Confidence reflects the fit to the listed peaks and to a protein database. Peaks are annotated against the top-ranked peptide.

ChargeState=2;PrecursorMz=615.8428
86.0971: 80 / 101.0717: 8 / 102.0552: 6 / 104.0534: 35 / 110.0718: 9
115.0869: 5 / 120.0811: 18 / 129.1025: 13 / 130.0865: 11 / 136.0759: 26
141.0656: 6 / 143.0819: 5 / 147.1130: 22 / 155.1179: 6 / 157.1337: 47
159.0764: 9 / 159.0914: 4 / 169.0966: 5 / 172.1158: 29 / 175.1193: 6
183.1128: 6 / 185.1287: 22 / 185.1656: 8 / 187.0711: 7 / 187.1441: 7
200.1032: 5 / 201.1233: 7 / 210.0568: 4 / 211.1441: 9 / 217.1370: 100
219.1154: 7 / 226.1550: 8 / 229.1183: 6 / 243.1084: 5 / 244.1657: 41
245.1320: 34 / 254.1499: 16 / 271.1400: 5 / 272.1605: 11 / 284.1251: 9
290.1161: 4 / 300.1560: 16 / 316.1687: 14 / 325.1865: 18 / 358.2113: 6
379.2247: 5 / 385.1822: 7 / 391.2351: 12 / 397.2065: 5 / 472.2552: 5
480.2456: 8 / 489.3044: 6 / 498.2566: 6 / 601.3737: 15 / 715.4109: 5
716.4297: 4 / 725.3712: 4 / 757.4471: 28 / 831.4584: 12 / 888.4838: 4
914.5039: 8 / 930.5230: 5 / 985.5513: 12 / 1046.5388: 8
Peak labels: y1 147.1130; y7 757.4471; y7++ 379.2247; y8 888.4838; b2 185.1287; b3 272.1605; y1-H2O 129.1025; y1-NH3 130.0865; b3-H2O 254.1499; b4-H2O 325.1865; a2 157.1337; a3 244.1657; internal PAD 284.1251; internal SAM 290.1161; internal ADL 300.1560; internal PADL 397.2065; internal PADLT 498.2566; Imm-L/I 86.0971; Imm-M 104.0534
Top hit: AISAMPADLTIK, high
Formula: C54H95N13O17S | Theoretical neutral mass: 1229.6690 Da | Matched intensity: 44% | Backbone bonds with an ion: 5 of 11 | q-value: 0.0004 | Organism: Caenorhabditis elegans | Order not shown by the fragments: A1-I2, P6-I11
Further peaks fit a co-eluting peptide: MLAAQNPLFPK [z=2] - b2 245.1320; b3 316.1687; y3 391.2351; y5 601.3737; y6 715.4109; y8 914.5039; y9 985.5513

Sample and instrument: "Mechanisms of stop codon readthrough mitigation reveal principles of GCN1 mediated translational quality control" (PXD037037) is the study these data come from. The study covers Caenorhabditis elegans and Homo sapiens. Enzymatic digestion was performed using trypsin. The mass spectrometer used was Q Exactive HF, with HCD as the fragmentation method.